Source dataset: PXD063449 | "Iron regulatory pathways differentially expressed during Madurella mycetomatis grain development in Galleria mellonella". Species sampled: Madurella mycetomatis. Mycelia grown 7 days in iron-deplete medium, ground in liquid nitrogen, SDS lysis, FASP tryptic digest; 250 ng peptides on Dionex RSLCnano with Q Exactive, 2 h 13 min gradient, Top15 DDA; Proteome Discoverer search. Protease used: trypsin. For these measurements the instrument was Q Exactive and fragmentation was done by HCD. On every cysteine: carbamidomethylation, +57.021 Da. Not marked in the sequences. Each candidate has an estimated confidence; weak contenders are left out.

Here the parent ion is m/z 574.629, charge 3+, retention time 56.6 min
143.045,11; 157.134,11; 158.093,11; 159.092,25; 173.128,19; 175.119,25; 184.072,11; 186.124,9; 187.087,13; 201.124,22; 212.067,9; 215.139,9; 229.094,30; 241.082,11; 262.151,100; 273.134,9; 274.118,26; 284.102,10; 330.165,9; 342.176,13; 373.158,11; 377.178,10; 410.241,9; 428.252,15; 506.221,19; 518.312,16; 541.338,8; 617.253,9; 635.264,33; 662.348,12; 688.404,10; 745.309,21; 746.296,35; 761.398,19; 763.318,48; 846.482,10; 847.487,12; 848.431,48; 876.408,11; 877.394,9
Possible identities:
#1 ALKDIASFIQEEDSR (0.99)
Molecular formula: C74H120N20O27
Calculated mass: 1720.8632 Da
Explained intensity: 52%
Bonds covered: 9 of 14
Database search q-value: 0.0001
Organism: Madurella mycetomatis
Order taken from the database: A1-D4, A6-F8
Peak annotations: y1 = 175.119, y2 = 262.151, y3 = 377.178, y4 = 506.221, y5 = 635.264, y6 = 763.318, y7 = 876.408, b4 = 428.252, b5 = 541.338, b8 = 846.482, y1-NH3 = 158.093, y5-H2O = 617.253, y6-H2O = 745.309, y6-NH3 = 746.296, y6-H2O++ = 373.158, b4-H2O = 410.241, a2 = 157.134